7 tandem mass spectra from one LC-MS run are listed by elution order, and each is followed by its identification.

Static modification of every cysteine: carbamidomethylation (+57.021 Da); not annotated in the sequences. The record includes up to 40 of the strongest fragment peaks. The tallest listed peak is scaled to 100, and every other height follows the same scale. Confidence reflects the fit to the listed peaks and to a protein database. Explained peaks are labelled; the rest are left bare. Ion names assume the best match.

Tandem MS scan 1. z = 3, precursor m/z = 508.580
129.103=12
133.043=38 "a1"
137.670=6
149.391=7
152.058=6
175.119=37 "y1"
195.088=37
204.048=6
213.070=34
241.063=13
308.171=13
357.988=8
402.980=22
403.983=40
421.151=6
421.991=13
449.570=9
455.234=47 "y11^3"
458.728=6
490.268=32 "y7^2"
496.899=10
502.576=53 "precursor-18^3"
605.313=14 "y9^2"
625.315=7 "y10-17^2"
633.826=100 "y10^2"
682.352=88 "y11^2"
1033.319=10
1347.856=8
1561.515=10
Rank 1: CPGTEVREEYKR, probability 90%
PTMs: only the fixed ones | Formula: C63H102N20O22S | Theoretical neutral mass: 1522.7198 Da | Species: Escherichia coli | Order not fixed by the main ion series: T4-E5, V6-K11

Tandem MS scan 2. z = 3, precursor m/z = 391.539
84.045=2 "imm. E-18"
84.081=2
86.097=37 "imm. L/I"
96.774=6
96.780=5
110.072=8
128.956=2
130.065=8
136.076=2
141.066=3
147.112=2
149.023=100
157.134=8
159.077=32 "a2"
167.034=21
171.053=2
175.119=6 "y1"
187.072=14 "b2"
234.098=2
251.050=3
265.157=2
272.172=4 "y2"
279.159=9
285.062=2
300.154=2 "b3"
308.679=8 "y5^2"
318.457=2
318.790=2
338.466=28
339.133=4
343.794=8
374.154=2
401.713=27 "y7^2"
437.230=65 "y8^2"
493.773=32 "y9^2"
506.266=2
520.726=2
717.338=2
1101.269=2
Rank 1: DALAGESTRPR, probability 99%
PTMs: none | Formula: C47H81N17O18 | Theoretical neutral mass: 1171.5945 Da | Species: Escherichia coli | Order not fixed by the main ion series: D1-A2, G5-E6, S7-R9

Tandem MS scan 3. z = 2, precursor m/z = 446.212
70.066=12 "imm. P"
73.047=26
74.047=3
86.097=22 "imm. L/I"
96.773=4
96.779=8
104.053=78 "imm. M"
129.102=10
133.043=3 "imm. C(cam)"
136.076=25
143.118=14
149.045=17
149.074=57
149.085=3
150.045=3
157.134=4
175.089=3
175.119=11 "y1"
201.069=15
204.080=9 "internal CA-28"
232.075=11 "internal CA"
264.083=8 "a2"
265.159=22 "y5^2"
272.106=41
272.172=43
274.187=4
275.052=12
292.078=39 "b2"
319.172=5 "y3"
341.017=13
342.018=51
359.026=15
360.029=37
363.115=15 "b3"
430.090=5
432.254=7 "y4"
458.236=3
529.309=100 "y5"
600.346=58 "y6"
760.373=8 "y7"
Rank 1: MCAPLGSR, probability 99%
PTMs: only the fixed ones | Formula: C35H62N12O11S2 | Theoretical neutral mass: 890.4102 Da | Species: Escherichia coli | Order not fixed by the main ion series: G6-S7

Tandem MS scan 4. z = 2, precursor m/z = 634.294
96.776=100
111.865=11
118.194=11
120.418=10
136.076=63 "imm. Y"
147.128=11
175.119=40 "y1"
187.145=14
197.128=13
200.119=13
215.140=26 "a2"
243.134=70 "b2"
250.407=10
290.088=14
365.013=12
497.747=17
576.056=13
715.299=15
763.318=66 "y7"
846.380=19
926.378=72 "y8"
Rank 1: ELVYGEDDATR, probability 90%
PTMs: none | Formula: C53H82N14O22 | Theoretical neutral mass: 1266.5728 Da | Species: Escherichia coli | Order not fixed by the main ion series: E1-L2, G5-T10

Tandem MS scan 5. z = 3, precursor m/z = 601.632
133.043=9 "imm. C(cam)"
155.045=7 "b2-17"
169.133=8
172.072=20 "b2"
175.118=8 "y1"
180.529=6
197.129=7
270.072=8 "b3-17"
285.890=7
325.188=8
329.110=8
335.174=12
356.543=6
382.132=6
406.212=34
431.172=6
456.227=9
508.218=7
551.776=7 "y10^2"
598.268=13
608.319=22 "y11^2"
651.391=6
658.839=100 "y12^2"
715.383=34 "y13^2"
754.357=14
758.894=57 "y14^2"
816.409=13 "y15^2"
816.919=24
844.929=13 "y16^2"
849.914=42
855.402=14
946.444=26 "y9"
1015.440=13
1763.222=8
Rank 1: NGDSLTLRPEGTAGCVR, probability 99%
PTMs: only the fixed ones | Formula: C72H123N25O27S | Theoretical neutral mass: 1801.8741 Da | Species: Escherichia coli | Order not fixed by the main ion series: P9-V16

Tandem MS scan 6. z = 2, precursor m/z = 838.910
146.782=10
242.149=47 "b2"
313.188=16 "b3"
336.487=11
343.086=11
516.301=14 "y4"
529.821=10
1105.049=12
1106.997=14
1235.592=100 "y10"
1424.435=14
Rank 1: LQAEPFTDCVPMLR, probability 90%
PTMs: only the fixed ones | Formula: C73H117N19O22S2 | Theoretical neutral mass: 1675.8062 Da | Species: Escherichia coli | Order not fixed by the main ion series: L1-Q2, P5-V10, P11-R14

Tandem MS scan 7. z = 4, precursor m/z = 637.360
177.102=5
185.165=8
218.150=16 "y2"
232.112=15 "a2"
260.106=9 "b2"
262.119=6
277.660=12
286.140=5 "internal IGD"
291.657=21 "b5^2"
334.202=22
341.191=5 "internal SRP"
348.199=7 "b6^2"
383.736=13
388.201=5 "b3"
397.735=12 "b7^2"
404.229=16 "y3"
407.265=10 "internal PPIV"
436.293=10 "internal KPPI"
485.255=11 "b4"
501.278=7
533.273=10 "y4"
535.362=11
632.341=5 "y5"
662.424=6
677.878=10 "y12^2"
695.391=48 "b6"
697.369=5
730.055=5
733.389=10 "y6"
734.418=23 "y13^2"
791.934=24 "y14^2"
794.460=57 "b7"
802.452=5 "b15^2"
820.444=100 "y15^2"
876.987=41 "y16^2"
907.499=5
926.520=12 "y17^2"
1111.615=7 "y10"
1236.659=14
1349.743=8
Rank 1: CVKPPIVIGDISRPAPITVEWAK, probability 99%
PTMs: only the fixed ones | Formula: C117H192N30O31S | Theoretical neutral mass: 2545.4091 Da | Species: Escherichia coli | Order not fixed by the main ion series: C1-V2, S12-R13, P14-A15, P16-I17, A22-K23

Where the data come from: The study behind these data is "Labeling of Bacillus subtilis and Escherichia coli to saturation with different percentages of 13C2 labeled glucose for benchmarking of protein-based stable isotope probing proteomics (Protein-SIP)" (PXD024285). Species in the dataset: Escherichia coli and Bacillus subtilis subsp. subtilis 6051-HGW. Experimental condition: strain: K12; material: cells; medium: M9 minimal medium with glucose; treatment: glucose-2-13C labeling; dose: 0% 13C2 glucose (natural abundance). Digest: trypsin. The mass spectrometer used was Q Exactive Plus, with HCD as the fragmentation method.